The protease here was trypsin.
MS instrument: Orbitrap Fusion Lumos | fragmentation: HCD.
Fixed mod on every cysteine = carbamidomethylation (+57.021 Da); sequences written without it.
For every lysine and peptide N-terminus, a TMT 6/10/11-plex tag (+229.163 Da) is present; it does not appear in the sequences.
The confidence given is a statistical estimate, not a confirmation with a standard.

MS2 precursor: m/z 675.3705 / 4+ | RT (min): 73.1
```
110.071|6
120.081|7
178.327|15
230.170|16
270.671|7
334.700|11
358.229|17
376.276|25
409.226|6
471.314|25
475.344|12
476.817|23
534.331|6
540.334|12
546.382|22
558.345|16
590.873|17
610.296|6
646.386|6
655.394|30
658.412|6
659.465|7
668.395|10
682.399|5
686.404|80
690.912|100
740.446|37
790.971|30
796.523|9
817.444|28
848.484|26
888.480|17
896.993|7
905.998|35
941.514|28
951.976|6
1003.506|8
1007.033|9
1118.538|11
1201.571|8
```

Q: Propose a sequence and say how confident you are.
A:
1) QISQMADDTVAELDRHLAVK [almost certain]

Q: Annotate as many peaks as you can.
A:
ion	m/z
y10^2	690.91
b4	686.40
y11^2	740.45
y14^2	906.00
y9^2	655.39
y12^2	790.97
y15^2	941.51
b5	817.44
y13^2	848.48
b2	471.31
y1	376.28
y6^2	476.82
y3	546.38
b1	358.23
y8^2	590.87
b6	888.48
b3	558.35
whole tag	230.17
b3-18	540.33
y2	475.34
b8	1118.54
b4-18	668.40
y16^2	1007.03
y5	796.52
b9-18	1201.57
b7	1003.51
y14-18^2	896.99
y4	659.47
a4	658.41
y7^2	534.33
b15^2	951.98
immonium H	110.07
y9-18^2	646.39
y10-17^2	682.40

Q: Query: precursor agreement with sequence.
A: The calculated m/z equals 675.3704; accordingly, the error equals +0.1 ppm.

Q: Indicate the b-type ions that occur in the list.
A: b1, b2, b3, b4, b5, b6, b7, b8 and b15.

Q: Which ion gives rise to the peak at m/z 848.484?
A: Peak m/z 848.484 -> y13^2: the last 13 residues (DTVAELDRHLAVK), charge 2+.

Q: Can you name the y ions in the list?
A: y1, y2, y3, y4, y5, y6, y7, y8, y9, y10, y11, y12, y13, y14, y15 and y16.